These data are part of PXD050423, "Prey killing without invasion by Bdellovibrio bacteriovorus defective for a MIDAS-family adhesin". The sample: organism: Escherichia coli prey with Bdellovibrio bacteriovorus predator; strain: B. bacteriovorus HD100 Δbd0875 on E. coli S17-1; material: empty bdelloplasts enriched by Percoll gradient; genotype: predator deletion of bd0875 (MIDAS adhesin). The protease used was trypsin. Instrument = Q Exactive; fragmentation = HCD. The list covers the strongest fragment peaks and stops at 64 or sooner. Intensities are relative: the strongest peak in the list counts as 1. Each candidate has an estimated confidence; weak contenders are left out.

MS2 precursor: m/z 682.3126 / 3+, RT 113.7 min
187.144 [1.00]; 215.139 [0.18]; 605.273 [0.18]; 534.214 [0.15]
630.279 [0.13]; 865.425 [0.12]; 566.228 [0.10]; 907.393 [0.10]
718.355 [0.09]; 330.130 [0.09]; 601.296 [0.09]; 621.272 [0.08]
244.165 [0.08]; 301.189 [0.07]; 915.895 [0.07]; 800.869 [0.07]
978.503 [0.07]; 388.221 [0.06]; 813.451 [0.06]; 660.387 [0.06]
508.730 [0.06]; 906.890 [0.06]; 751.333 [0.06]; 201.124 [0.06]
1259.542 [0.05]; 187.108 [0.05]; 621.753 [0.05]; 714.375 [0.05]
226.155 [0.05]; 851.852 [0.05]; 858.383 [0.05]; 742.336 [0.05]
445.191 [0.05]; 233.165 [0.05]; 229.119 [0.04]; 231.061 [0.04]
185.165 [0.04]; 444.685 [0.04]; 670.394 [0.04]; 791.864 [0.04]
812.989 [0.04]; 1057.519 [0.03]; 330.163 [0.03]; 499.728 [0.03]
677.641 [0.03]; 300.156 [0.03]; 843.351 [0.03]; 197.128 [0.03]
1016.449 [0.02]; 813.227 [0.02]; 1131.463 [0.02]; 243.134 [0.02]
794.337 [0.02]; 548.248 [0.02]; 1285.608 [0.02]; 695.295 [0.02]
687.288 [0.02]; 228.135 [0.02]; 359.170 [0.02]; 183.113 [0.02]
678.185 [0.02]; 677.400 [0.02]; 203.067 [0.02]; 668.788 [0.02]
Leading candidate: TLDDVIEGADIFLGC(+57.02)SGPK with a calcium ion in place of two protons (+37.947 Da); the site is not settled (confidence 90%)
Peaks accounted for:
187.144	a2+
197.128	b2-H2O+
201.124	internal LD-CO
203.067	internal DD-CO
215.139	b2+
226.155	y2-H2O+
229.119	internal LD
231.061	internal DD
243.134	internal IE
244.165	y2+
300.156	internal IEG
301.189	y3+
330.130	internal DDV
330.163	b3+
388.221	y4+
445.191	b4+
548.248	y5+
605.273	y6+
621.272	y12-H2O++
621.753	y12-NH3++
630.279	y12++
718.355	y7+
742.336	y14-H2O++
751.333	y14++
791.864	y15-H2O++
800.869	y15++
858.383	y16++
865.425	y8+
906.890	y17-H2O++
907.393	y17-NH3++
915.895	y17++
978.503	y9+
1131.463	y10+
1259.542	y12+